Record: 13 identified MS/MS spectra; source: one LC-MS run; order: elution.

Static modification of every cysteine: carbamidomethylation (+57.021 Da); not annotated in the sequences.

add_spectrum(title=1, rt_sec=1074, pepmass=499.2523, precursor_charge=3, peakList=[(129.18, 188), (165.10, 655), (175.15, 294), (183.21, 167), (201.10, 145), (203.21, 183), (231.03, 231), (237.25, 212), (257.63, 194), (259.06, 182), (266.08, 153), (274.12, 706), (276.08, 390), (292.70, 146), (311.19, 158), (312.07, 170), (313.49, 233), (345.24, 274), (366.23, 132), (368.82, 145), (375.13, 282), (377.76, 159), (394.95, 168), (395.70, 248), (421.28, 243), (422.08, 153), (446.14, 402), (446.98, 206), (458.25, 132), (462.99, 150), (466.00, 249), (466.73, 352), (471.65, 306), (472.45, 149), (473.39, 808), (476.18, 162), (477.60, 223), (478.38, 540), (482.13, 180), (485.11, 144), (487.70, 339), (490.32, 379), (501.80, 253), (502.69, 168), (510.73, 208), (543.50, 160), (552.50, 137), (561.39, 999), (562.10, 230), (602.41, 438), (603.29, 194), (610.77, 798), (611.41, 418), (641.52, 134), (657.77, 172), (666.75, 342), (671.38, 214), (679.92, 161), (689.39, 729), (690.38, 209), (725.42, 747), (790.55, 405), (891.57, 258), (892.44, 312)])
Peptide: M(+15.99)QVTETTSEGLKR
Estimated probability: 0.99
Peak annotations:
175.15 y1+
237.25 y4++
259.06 b2-NH3+
276.08 b2+
345.24 y6++
375.13 b3+
446.14 y8++
458.25 b4-H2O+
473.39 y4+
476.18 b4+
510.73 y9++
561.39 y10++
602.41 y5+
603.29 y5+ isotope
610.77 y11++
689.39 y6+
690.38 y6+ isotope
790.55 y7+
891.57 y8+

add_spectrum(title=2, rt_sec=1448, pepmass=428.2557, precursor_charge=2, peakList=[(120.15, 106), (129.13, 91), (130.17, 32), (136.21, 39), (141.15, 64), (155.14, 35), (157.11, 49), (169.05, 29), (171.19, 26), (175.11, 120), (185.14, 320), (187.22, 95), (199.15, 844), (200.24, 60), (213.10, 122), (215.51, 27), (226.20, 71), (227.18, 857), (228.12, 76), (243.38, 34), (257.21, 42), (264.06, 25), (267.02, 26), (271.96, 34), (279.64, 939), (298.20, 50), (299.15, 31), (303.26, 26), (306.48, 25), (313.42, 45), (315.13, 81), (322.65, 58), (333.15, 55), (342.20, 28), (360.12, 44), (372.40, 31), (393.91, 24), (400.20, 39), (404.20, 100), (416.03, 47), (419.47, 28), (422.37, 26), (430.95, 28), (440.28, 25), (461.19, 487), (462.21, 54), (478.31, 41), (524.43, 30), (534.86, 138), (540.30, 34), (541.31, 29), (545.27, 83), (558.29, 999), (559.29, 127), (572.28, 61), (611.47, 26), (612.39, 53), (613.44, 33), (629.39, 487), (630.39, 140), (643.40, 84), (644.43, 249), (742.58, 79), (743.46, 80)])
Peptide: LLAPGASAR
Estimated probability: 0.99
Peak annotations:
157.11 y1-H2O+
175.11 y1+
199.15 a2+
227.18 b2+
279.64 y6++
298.20 b3+
315.13 y3-H2O+ or y7++
333.15 y3+
404.20 y4+
461.19 y5+
462.21 y5+ isotope
540.30 y6-H2O+
558.29 y6+
559.29 y6+ isotope
612.39 y7-NH3+
629.39 y7+
630.39 y7+ isotope

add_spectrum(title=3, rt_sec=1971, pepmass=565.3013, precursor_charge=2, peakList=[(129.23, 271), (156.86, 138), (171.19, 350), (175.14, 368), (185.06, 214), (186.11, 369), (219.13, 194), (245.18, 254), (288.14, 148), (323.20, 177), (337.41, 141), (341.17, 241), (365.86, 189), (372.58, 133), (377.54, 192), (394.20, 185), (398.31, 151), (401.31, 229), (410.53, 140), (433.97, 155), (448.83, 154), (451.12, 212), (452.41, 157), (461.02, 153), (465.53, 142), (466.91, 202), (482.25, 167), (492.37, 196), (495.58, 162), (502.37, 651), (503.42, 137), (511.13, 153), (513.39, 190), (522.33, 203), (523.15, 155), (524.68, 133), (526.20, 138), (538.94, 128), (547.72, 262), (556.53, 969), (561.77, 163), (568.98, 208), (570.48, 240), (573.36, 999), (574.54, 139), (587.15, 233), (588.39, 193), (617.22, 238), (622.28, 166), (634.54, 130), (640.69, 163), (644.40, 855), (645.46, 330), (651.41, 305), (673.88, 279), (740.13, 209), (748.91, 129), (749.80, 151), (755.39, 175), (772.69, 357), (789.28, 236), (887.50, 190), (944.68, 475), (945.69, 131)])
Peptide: ANGDQAATLIR
Estimated probability: 0.99
Peak annotations:
175.14 y1+
186.11 b2+
288.14 y2+
341.17 b4-NH3+
401.31 y3+
502.37 y4+
503.42 y4+ isotope
556.53 prec-H2O++
573.36 y5+
574.54 y5+ isotope
644.40 y6+
645.46 y6+ isotope
887.50 y8+
944.68 y9+
945.69 y9+ isotope

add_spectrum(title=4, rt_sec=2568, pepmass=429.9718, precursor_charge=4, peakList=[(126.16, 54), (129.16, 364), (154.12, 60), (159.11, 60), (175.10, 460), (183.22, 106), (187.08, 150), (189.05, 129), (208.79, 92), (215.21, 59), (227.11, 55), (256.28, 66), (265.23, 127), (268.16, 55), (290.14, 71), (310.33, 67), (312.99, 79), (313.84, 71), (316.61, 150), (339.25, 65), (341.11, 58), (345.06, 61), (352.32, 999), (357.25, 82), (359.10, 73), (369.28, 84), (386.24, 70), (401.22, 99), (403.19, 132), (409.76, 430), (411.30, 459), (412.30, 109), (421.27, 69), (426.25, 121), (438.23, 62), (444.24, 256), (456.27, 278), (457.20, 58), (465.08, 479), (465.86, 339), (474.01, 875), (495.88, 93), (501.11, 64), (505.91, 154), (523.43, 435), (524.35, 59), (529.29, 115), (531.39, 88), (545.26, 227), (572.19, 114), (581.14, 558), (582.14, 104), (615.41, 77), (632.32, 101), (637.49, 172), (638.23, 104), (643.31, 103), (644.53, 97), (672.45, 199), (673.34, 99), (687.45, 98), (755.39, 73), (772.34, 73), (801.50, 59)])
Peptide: SEKVIDVQDAWRDR
Estimated probability: 0.99
Peak annotations:
159.11 W immonium
175.10 y1+
189.05 a2+
290.14 y2+
345.06 b3+
352.32 y5++
386.24 b7++
409.76 y6++
426.25 b4-H2O+
444.24 b4+
474.01 y7++
523.43 y8++
529.29 a5+
581.14 y9++
632.32 y4+
637.49 y10++
672.45 b6+
673.34 b6+ isotope

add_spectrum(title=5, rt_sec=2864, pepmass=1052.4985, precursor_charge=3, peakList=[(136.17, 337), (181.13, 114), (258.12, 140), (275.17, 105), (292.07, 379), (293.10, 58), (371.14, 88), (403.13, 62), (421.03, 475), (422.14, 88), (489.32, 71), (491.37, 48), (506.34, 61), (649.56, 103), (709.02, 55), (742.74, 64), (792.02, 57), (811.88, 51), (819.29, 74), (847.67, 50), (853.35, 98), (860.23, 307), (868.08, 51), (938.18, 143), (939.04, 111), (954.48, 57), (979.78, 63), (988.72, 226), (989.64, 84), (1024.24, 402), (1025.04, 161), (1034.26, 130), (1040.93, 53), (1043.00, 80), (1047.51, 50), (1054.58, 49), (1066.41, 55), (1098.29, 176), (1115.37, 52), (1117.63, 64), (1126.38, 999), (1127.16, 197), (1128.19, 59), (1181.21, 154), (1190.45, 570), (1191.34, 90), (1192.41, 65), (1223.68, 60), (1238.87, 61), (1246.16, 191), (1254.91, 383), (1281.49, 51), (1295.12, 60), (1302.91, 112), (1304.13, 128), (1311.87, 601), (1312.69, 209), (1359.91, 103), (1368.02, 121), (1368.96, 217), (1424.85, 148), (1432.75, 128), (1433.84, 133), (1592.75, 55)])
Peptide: YQEIDQQGFATRPGPTQGQVTSNYQEGR
Estimated probability: 0.99
Peak annotations:
136.17 Y immonium
181.13 y3++
292.07 b2+
403.13 b3-H2O+
421.03 b3+
422.14 b3+ isotope
489.32 y4+
853.35 y7+
860.23 y16++
938.18 y17++
954.48 y8+
988.72 y18++
1024.24 y19++
1043.00 b19-H2O++
1126.38 y21++
1181.21 y22-H2O++ or y10+
1190.45 y22++
1281.49 b11+
1302.91 y24-H2O++ or y24-NH3++
1311.87 y24++
1368.02 y25++
1432.75 y26++

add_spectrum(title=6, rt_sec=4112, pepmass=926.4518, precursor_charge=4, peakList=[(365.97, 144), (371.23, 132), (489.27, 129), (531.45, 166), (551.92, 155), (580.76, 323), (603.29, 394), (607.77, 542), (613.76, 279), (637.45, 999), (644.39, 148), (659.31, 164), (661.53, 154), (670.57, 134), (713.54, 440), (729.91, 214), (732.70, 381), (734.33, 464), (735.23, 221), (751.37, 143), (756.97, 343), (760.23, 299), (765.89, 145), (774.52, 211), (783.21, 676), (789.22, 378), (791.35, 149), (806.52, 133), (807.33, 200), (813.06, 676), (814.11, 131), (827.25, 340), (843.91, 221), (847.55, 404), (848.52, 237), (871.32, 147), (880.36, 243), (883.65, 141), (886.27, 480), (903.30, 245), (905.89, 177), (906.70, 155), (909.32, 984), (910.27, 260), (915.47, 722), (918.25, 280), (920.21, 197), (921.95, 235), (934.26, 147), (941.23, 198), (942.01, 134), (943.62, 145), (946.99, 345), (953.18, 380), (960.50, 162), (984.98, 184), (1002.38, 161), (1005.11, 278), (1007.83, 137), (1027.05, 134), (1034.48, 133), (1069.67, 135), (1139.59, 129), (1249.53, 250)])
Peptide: GRIEGFEGVRDLEGHSVAVEGTSASDSLLMNAEGGR
Estimated probability: 0.90
Peak annotations:
489.27 y5+
603.29 y6+
637.45 b18+++
670.57 b19+++
713.54 b20+++
729.91 b13++
732.70 b21+++
734.33 y7+
735.23 y7+ isotope
789.22 b7+
827.25 b15++
847.55 y8+
848.52 y8+ isotope
886.27 b26+++
915.47 b27+++
920.21 b17++ or y27+++
921.95 prec-H2O++++
953.18 y28+++ or b28+++
960.50 y9+
1005.11 b19++
1069.67 b20++
1249.53 y12+

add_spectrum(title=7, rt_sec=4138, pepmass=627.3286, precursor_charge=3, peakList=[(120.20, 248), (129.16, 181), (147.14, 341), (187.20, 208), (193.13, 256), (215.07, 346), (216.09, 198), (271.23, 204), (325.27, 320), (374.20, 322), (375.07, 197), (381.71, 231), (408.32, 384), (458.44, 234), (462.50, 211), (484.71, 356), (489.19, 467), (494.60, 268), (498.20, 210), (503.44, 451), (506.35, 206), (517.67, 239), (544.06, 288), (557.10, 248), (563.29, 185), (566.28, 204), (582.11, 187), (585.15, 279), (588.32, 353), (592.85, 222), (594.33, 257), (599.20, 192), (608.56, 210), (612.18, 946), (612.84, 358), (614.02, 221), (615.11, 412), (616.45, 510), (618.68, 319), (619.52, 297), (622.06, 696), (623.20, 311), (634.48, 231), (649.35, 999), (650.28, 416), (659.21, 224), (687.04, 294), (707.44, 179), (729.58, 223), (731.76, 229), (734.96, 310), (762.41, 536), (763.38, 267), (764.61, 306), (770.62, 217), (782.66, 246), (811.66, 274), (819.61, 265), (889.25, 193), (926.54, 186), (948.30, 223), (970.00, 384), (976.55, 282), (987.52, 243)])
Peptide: ELGPGHTIVTILCDGAAR
Estimated probability: 0.99
Peak annotations:
215.07 a2+
325.27 y6++
374.20 y4+
381.71 y7++
489.19 y5+
503.44 b10++
563.29 a6+
616.45 b12++
649.35 y6+
650.28 y6+ isotope
762.41 y7+
763.38 y7+ isotope
819.61 y16++
976.55 y9+
987.52 b10-H2O+

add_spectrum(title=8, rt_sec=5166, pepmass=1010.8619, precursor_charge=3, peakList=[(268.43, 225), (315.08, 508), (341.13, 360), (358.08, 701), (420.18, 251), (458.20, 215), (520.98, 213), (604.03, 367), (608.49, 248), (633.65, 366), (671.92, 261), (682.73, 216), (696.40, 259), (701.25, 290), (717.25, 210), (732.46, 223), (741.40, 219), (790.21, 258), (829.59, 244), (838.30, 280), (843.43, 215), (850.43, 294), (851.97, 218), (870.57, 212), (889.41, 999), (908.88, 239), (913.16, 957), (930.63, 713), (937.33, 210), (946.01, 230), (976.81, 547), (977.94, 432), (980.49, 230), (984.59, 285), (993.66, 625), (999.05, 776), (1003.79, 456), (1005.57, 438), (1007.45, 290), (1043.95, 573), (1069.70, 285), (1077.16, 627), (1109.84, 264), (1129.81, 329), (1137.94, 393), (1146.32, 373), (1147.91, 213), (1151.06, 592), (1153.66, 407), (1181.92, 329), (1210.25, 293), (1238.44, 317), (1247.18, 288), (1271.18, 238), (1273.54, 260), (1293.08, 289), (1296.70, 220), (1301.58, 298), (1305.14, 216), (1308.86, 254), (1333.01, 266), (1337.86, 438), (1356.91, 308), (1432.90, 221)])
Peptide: ELWQLAPNKFEPGLVQHTMGWPLPNK
Estimated probability: 0.85
Lower-ranked matches: other, probability 0.15
Peak annotations:
358.08 y3+
838.30 y15++
930.63 y24+++
1043.95 y9+
1293.08 y23-H2O++
1308.86 y11+
1356.91 b11+

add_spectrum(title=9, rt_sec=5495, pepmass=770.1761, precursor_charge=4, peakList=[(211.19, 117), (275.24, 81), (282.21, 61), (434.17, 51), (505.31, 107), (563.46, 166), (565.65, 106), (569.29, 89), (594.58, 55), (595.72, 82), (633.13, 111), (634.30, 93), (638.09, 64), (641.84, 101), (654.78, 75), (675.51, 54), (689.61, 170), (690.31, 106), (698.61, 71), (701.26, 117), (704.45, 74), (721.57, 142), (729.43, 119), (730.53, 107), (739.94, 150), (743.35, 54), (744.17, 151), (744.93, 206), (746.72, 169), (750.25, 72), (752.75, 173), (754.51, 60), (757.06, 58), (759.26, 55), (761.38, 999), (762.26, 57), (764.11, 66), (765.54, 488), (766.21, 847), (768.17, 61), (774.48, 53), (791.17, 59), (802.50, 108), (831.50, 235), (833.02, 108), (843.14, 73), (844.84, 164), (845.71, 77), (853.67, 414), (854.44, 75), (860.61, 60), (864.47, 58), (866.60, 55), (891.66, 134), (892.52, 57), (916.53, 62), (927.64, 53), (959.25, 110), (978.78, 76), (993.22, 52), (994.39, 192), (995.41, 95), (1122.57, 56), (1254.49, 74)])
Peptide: LRGDLPERVDLLNITPLALSGLSETEAGK
Estimated probability: 0.99
Peak annotations:
275.24 y3+
505.31 y5+
633.13 b11++
689.61 b12++
704.45 y7-NH3+
721.57 y7+
746.72 b13++
765.54 prec-H2O++++
844.84 b15-H2O++
853.67 b15++
891.66 y9+
892.52 y9+ isotope
978.78 y10+
994.39 b18++

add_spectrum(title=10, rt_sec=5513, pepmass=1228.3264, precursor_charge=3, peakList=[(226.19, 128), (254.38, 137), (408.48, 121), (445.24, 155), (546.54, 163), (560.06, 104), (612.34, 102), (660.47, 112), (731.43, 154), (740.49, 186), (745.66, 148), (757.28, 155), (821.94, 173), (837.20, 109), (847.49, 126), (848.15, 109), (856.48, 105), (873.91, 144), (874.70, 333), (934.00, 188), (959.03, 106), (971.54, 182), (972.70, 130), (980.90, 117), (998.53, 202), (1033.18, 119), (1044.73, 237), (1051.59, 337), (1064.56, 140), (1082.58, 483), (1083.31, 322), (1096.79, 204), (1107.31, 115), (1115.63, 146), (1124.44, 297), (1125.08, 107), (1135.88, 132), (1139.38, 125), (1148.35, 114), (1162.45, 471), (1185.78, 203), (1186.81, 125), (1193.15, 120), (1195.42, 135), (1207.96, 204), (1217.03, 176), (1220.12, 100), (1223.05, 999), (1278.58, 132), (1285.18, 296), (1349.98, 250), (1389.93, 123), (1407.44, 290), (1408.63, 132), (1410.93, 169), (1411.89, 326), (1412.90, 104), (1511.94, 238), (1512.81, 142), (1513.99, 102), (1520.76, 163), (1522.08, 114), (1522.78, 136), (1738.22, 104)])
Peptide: LSLGYSHDIEYEIPAGITIVTPKPTEIVVSGIDR
Estimated probability: 0.90
Peak annotations:
740.49 b7-H2O+
745.66 y7+
971.54 b18-H2O++
980.90 b18++
998.53 y19++
1082.58 y21++
1115.63 b10+
1185.78 y11+ or b22++
1278.58 b11+
1285.18 y24++
1410.93 y13+
1511.94 y14+
1512.81 y14+ isotope
1520.76 b13+

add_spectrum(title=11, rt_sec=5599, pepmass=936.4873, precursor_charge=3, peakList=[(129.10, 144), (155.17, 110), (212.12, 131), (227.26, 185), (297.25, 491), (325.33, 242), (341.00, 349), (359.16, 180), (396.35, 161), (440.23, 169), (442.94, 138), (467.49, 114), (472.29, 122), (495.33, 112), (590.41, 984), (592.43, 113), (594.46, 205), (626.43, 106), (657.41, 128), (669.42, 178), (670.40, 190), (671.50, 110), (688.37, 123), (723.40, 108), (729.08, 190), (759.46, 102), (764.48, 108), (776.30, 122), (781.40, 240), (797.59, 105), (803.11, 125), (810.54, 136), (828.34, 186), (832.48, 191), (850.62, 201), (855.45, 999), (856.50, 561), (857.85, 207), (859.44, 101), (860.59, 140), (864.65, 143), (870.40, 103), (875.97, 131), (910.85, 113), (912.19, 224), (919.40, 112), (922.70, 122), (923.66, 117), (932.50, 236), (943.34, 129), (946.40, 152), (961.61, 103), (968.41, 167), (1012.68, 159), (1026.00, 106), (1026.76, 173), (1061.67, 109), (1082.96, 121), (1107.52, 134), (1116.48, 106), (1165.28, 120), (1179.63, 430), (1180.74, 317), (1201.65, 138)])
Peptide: LLNMLTLAAASDQTGGAPGGLPGGMPTPAK
Estimated probability: 0.90
Peak annotations:
129.10 y1-H2O+
227.26 b2+
297.25 y3-H2O+
341.00 b3+
472.29 b4+
495.33 y5-H2O+
590.41 y13++
669.42 b6-NH3+
781.40 b7-H2O+
797.59 y18++
855.45 y9+
856.50 y9+ isotope
870.40 b8+
968.41 y10+
1012.68 b10+
1061.67 y24++
1179.63 y13+
1180.74 y13+ isotope

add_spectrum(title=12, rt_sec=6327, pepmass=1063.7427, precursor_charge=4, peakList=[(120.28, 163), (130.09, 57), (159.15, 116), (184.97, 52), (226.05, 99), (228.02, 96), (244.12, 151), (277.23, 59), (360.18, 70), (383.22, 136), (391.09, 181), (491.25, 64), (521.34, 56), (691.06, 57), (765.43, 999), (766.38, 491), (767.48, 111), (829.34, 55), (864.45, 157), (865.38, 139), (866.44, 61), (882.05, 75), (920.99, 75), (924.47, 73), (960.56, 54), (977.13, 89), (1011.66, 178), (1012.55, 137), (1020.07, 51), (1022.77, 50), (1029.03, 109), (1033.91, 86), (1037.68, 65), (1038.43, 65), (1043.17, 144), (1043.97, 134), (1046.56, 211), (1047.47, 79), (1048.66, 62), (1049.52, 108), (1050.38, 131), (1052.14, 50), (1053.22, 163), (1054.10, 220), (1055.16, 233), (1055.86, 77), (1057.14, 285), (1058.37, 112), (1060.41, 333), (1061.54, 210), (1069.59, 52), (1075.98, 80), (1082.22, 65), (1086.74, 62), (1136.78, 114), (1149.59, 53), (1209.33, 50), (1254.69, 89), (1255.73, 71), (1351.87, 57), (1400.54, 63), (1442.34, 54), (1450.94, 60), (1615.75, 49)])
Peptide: LAINPDNGEIVWGFQTTPHDGWDYDGVNEFVPFDMQK
Estimated probability: 0.90
Peak annotations:
120.28 F immonium
130.09 y1-NH3+
159.15 W immonium
383.22 y6++
491.25 b5-H2O+
521.34 y4+
765.43 y6+
766.38 y6+ isotope
864.45 y7+
924.47 b9+
1011.66 y8+
1012.55 y8+ isotope
1037.68 b10+
1136.78 b11+
1254.69 y10+
1255.73 y10+ isotope
1351.87 a13+

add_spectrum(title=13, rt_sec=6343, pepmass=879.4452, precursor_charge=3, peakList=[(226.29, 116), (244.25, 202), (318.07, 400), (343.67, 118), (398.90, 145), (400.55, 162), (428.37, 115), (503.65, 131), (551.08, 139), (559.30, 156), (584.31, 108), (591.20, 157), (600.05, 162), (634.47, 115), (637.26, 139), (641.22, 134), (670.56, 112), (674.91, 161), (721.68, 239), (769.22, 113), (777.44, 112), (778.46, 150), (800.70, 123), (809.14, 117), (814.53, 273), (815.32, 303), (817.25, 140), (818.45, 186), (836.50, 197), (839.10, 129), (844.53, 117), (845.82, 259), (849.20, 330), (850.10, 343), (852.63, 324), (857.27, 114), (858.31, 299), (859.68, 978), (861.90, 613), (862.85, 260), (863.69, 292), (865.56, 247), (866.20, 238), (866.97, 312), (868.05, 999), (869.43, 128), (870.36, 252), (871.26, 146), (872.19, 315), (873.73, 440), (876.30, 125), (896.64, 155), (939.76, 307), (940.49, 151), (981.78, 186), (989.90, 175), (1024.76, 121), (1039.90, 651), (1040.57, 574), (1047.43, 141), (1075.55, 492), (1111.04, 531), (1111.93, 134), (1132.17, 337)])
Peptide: SDDVAATVSYADLAEIAVDIATNRR
Estimated probability: 0.90
Peak annotations:
318.07 b3+
559.30 b6+
721.68 y13++
814.53 y15++
873.73 prec-H2O+++
939.76 y17++
1039.90 y19++
1075.55 y20++
1111.04 y21++

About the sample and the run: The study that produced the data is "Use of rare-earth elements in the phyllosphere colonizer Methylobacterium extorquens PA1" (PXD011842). This sample is of Methylorubrum extorquens PA1 origin. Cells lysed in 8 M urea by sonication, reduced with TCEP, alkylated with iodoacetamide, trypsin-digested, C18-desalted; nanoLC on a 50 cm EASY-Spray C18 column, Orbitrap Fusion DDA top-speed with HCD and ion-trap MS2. Sample details: strain: PA1; material: bacterial cells; setting: in planta (Arabidopsis thaliana phyllosphere). Protease: trypsin. Instrument: Orbitrap Fusion (fragmentation by HCD). Low-resolution MS/MS; allow 0.5 m/z on fragment masses.